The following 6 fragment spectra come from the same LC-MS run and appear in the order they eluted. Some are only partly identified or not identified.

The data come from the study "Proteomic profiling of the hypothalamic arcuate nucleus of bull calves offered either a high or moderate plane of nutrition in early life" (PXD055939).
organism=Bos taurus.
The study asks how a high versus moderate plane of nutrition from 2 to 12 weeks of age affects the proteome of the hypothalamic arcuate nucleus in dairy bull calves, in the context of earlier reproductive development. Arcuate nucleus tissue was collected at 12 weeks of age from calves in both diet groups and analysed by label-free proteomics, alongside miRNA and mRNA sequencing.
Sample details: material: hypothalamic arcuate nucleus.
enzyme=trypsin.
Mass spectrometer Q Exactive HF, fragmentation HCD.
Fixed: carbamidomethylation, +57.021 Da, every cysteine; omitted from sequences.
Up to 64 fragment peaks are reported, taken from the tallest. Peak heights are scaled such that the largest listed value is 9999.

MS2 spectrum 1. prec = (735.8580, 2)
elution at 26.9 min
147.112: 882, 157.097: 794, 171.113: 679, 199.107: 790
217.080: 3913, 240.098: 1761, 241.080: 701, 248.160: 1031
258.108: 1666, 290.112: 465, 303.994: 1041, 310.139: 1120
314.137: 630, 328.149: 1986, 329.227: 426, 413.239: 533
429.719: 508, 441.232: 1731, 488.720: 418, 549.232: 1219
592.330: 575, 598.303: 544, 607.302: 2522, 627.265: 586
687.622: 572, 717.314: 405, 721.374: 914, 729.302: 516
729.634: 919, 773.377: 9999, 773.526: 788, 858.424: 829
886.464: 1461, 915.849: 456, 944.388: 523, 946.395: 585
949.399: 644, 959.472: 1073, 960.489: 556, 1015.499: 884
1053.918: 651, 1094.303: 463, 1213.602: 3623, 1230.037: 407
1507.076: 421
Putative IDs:
1. EQPTEIPASGQGEK: 90%
Calculated mass: 1469.6998 Da | Intensity explained: 57%
Matched peaks: 773.38 -> y8 | 1213.60 -> y12 | 607.30 -> y12^2 | 328.15 -> internal PTE | 240.10 -> b2-H2O | 441.23 -> internal PTEI | 258.11 -> b2 | 886.46 -> y9 | 310.14 -> internal PTE-H2O | 1015.50 -> y10 | 147.11 -> y1 | 199.11 -> internal PT | 241.08 -> b2-NH3 | 171.11 -> internal PT-CO | 598.30 -> y12-H2O^2

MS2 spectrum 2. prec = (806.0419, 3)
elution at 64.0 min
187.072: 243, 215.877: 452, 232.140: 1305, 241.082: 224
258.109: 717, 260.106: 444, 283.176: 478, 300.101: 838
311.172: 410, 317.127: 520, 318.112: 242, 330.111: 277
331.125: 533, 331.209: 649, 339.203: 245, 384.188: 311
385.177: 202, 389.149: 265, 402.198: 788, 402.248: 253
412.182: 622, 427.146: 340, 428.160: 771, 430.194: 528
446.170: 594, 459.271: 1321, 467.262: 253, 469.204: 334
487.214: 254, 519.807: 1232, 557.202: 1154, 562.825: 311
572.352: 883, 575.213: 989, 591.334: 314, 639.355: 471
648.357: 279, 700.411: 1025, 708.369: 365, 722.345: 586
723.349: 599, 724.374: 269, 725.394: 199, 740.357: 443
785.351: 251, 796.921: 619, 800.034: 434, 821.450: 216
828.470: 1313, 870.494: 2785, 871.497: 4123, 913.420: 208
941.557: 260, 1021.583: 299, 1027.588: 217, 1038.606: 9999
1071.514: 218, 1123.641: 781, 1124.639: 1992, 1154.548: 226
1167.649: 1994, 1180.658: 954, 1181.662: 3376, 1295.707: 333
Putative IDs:
1. QM(+15.99)AYENLNDKDQELGEYLAR: 60%
Matched peaks: 800.03 -> precursor-H2O^3 | 708.37 -> y6 | 330.11 -> b3-NH3 | 821.45 -> y7
Probably mixed in: EGMQEPIQQLGAVGR [z=2] - 187.07 -> b2 | 232.14 -> y2 | 318.11 -> b3 | 331.21 -> y3 | 402.25 -> y4 | 446.17 -> b4 | 572.35 -> y6 | 575.21 -> b5 | 700.41 -> y7 | 785.35 -> b7 | 828.47 -> y8 | 941.56 -> y9 | 1038.61 -> y10 | 1154.55 -> b10 | 1167.65 -> y11 | 1295.71 -> y12

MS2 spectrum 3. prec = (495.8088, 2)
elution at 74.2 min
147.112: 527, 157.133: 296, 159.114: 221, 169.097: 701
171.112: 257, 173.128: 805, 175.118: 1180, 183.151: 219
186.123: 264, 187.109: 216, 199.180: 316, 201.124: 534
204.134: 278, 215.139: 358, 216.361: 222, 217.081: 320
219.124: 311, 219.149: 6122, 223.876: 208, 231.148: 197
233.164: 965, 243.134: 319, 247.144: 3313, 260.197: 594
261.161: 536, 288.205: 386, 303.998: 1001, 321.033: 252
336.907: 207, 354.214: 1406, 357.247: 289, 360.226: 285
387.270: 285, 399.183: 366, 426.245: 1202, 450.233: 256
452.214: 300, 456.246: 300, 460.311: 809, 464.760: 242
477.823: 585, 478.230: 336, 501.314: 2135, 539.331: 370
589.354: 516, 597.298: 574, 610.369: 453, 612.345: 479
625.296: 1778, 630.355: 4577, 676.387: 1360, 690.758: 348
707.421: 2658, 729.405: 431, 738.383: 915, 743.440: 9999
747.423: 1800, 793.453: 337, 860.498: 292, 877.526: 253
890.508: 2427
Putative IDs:
1. LGLPALPGPR: 90%
Calculated mass: 989.6022 Da | Intensity explained: 14%
Matched peaks: 707.42 -> y7 | 354.21 -> y7^2 | 426.25 -> y4 | 175.12 -> y1 | 610.37 -> y6 | 539.33 -> y5 | 860.50 -> y9-NH3 | 171.11 -> b2 | 877.53 -> y9
Probably mixed in: VFLENVIR [z=2] - 247.14 -> b2 | 288.21 -> y2 | 360.23 -> b3 | 387.27 -> y3 | 501.31 -> y4 | 630.36 -> y5 | 743.44 -> y6 | 890.51 -> y7

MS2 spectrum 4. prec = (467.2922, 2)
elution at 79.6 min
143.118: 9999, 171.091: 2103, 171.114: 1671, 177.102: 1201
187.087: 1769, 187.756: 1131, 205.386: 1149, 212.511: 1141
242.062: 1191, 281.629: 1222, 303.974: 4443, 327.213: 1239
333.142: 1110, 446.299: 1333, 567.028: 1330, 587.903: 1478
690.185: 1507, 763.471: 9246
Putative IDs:
1. AVGFISVLK: 90%
Calculated mass: 932.5695 Da | Intensity explained: 50%
Matched peaks: 143.12 -> a2 | 763.47 -> y7 | 171.11 -> b2 | 446.30 -> y4

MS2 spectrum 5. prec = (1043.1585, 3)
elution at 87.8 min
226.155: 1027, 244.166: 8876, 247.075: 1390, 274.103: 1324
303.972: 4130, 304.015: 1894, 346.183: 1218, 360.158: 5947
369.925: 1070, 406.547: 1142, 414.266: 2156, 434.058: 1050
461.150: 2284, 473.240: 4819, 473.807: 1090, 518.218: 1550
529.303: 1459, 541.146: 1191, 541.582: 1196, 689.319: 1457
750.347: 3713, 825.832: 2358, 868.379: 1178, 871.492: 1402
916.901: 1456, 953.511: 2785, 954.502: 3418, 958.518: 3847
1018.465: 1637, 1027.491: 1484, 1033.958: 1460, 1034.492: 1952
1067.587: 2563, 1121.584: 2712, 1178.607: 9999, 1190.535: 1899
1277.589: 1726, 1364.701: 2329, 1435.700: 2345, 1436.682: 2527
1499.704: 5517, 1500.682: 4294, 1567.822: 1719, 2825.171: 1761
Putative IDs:
1. EDEASDHPPIVSEEDISVGYSTLQDGIPK: 90%
Calculated mass: 3126.4517 Da | Intensity explained: 45%
Matched peaks: 1178.61 -> y11 | 244.17 -> y2 | 1499.70 -> y28^2 | 958.52 -> y9 | 1121.58 -> y10 | 825.83 -> b15^2 | 1364.70 -> y13 | 461.15 -> internal SEED | 414.27 -> y4 | 1190.54 -> b11 | 1277.59 -> b12 | 529.30 -> y5 | 916.90 -> b17-H2O^2 | 871.49 -> y8 | 274.10 -> internal ASD | 226.16 -> y2-H2O

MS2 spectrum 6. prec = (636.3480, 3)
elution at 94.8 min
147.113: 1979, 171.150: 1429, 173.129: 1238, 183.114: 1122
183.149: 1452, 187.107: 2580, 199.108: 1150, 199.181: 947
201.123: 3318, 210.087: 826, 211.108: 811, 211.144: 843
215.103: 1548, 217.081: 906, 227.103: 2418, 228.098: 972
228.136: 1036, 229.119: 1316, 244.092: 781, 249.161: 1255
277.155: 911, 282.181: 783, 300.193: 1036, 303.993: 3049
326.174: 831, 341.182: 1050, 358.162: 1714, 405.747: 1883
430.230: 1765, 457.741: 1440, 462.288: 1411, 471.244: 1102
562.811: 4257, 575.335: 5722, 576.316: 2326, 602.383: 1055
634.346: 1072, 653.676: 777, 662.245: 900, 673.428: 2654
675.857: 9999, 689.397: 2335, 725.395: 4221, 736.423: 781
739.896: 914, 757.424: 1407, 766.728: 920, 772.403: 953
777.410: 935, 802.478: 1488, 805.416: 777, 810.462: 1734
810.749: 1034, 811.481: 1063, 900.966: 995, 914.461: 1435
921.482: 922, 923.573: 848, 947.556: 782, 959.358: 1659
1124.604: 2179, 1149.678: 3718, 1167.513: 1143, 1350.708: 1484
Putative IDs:
1. GTSIVVPEPLHFSLPGEK: 90%
Calculated mass: 1906.0200 Da | Intensity explained: 31%
Matched peaks: 675.86 -> y12^2 | 562.81 -> y10^2 | 725.40 -> y13^2 | 1124.60 -> y10 | 147.11 -> y1 | 430.23 -> y4 | 1350.71 -> y12 | 457.74 -> y8^2 | 341.18 -> b4-H2O | 300.19 -> internal SIV | 228.10 -> b3-H2O | 777.41 -> y7 | 326.17 -> internal VPE | 282.18 -> internal SIV-H2O
Probably mixed in: DLELLIQTATR [z=2] - 229.12 -> b2 | 358.16 -> b3 | 471.24 -> b4 | 689.40 -> y6 | 802.48 -> y7